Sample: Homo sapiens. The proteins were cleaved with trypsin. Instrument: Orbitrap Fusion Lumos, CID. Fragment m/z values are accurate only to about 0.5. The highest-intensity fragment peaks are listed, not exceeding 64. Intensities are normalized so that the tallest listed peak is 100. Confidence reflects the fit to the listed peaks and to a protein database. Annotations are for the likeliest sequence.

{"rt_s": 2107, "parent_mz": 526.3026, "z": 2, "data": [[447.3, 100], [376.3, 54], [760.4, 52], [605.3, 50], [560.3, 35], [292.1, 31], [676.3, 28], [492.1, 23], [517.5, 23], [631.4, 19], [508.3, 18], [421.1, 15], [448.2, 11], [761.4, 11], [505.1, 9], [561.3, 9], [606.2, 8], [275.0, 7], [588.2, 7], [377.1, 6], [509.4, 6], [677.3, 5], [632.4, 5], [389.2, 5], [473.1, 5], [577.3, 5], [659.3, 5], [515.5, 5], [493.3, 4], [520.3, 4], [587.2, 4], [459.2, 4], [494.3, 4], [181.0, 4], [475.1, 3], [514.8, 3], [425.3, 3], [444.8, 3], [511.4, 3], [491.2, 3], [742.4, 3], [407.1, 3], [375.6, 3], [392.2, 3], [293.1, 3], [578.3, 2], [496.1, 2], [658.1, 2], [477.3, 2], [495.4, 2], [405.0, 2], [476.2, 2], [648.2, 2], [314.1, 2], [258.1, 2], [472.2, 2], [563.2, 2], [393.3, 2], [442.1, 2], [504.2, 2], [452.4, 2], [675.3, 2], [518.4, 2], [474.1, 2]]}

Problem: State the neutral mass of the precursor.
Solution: 1050.591 Da, the result of (m/z minus 1.00728) times 2.

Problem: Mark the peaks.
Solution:
mz,ion
376.3,y1
447.3,y2
560.3,y3
631.4,y4
760.4,y5
444.8,y6++
292.1,b2
421.1,b3
492.1,b4
605.3,b5
676.3,b6
742.4,y5-H2O
275.0,b2-NH3
475.1,b4-NH3
587.2,b5-H2O
588.2,b5-NH3
659.3,b6-NH3
577.3,a5
517.5,p-H2O++
377.1,y1 iso1
448.2,y2 iso1
493.3,b4 iso1
561.3,y3 iso1
606.2,b5 iso1
632.4,y4 iso1
677.3,b6 iso1
761.4,y5 iso1

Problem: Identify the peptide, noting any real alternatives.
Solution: YQEALAK(tmt) (firm, 99%)

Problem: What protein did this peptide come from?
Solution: Superoxide dismutase [Mn], mitochondrial (SOD2, P04179), residues 69 to 75.